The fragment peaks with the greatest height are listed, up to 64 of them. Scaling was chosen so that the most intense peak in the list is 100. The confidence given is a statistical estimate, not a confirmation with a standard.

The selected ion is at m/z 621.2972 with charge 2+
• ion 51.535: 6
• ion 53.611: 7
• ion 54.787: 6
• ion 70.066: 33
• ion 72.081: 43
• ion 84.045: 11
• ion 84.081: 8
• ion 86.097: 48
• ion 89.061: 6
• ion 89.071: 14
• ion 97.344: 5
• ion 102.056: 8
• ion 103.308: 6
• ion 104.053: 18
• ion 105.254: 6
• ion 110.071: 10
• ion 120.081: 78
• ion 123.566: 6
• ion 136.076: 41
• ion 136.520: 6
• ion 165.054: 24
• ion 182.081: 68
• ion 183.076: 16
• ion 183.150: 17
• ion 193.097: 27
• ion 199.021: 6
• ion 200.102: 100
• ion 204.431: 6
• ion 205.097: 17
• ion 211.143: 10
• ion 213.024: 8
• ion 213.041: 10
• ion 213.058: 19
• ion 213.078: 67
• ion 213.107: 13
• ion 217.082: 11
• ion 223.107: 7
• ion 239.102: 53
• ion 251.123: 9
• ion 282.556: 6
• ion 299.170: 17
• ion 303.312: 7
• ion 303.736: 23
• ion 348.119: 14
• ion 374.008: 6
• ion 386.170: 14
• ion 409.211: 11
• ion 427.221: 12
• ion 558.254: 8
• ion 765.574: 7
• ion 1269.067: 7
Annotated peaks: y1 +Y at 182.081; y2 +G at 239.102; y3 +F at 386.170; b2 +AQ at 200.102; b3 +V at 299.170; b2-NH3 at 183.076; PL-CO internal at 183.150; FG internal at 205.097; PL internal at 211.143; SE internal at 217.082; SEM internal at 348.119; PLSE internal at 427.221; PLSEM internal at 558.254; Imm-P at 70.066; Imm-V at 72.081; Imm-E-H2O at 84.045; Imm-L/I at 86.097; Imm-E at 102.056; Imm-M at 104.053; Imm-F at 120.081; Imm-Y at 136.076
Hits:
1) AQVPLSEMFGY (confidence 99%)
Mods: none
Molecular formula: C57H84N12O17S
Monoisotopic mass: 1240.5798 Da
Precursor mass error: +0.0 ppm
Explained intensity: 64%
Cleavages seen: 5 of 10
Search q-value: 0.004
Protein match: Elongation factor G (fusA, A0A3F3HA15)
Protein positions: 653-663
Species: Fructobacillus tropaeoli
Order not fixed by the main ion series: A1-Q2, P4-M8

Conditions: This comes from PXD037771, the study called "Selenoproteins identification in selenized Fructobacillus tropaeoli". Material from Fructobacillus tropaeoli was analysed. Sample conditions: strain: CRL 2034; material: cell-free extract; medium: MRSf; time: 24 h growth; extract: size-exclusion chromatography selenium peak fraction, trypsin digest. The proteins underwent trypsin digestion. The instrument in this experiment was Q Exactive HF; ions were fragmented by HCD.